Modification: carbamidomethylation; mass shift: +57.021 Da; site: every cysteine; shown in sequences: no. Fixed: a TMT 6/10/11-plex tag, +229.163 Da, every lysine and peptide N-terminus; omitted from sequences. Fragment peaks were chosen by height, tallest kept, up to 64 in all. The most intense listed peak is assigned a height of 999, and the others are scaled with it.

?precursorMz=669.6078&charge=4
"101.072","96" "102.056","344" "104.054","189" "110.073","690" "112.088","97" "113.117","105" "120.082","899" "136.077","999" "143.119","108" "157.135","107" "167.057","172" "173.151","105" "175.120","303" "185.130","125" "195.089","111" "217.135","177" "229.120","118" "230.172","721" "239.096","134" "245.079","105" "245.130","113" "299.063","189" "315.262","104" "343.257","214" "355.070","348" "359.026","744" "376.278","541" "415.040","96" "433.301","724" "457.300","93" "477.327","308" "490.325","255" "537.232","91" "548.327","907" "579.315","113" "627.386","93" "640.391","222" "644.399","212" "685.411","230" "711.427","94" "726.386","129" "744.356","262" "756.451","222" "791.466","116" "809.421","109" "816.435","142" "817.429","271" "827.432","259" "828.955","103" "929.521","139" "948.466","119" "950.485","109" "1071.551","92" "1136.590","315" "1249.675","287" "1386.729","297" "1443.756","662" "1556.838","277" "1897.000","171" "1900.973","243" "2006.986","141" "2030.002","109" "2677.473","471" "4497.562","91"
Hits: {"LFPGFETDIHGLVEDEVDGK": "99%"}
Calculated mass: 2674.3896 Da; Mass error: +4.7 ppm; Neutral mass: 2674.402 Da
Interpreted peaks: 102.056: Imm-E, 110.073: Imm-H, 120.082: Imm-F, 230.172: whole tag, 315.262: a1, 343.257: b1, 376.278: y1, 433.301: y2, 490.325: b2, 548.327: y3, 644.399: b4, 791.466: b5, 950.485: b15(2+), 1136.590: b8, 1249.675: b9, 1386.729: b10, 1443.756: b11, 1556.838: b12

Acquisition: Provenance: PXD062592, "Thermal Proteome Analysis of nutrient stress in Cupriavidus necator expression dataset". Material from Cupriavidus necator H16 was analysed. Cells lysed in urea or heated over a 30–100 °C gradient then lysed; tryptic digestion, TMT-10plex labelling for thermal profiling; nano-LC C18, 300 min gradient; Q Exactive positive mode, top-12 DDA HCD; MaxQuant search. Sample conditions: strain: H16; material: cells. Proteolytic enzyme: trypsin. Note that the instrument was Q Exactive. The software merged each recognised isotope cluster into one peak at charge 1.